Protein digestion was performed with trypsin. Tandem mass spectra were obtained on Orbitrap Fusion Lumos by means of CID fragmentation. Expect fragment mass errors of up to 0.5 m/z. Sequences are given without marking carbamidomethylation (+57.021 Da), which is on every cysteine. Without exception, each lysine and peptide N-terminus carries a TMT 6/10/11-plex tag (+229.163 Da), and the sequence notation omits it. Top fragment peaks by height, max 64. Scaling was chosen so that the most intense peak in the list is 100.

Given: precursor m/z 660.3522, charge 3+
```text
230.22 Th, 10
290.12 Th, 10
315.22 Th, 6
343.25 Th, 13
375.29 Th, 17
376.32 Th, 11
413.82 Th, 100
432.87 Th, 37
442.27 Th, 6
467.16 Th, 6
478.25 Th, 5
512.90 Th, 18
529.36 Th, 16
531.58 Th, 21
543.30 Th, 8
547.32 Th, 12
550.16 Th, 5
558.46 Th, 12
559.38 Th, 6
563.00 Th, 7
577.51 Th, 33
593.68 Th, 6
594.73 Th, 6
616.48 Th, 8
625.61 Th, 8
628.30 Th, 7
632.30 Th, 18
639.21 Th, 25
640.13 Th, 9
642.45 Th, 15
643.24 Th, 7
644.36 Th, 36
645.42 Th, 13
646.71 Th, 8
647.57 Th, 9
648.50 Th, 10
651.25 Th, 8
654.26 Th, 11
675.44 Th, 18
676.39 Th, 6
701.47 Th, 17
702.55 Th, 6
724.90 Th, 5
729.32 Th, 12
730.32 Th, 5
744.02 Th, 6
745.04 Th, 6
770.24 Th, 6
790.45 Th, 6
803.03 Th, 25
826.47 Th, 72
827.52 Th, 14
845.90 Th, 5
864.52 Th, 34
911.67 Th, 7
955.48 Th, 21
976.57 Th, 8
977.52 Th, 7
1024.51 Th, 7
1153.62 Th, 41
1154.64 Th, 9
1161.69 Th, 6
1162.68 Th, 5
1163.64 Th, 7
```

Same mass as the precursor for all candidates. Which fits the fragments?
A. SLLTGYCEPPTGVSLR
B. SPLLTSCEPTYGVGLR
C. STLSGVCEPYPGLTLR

Candidate A.

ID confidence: very strong, 99%
Assignments: 375.29 y3 | 413.82 y8++ | 432.87 b6++ | 478.25 y9++ | 512.90 b7++ | 543.30 b3 | 558.46 y10++ | 577.51 b8++ | 632.30 y6 | 644.36 b4 | 645.42 b4 iso1 | 701.47 b5 | 702.55 b5 iso1 | 724.90 b11++ | 729.32 y7 | 730.32 y7 iso1 | 803.03 b13++ | 826.47 y8 | 827.52 y8 iso1 | 864.52 b6 | 955.48 y9 | 1024.51 b7 | 1153.62 b8 | 1154.64 b8 iso1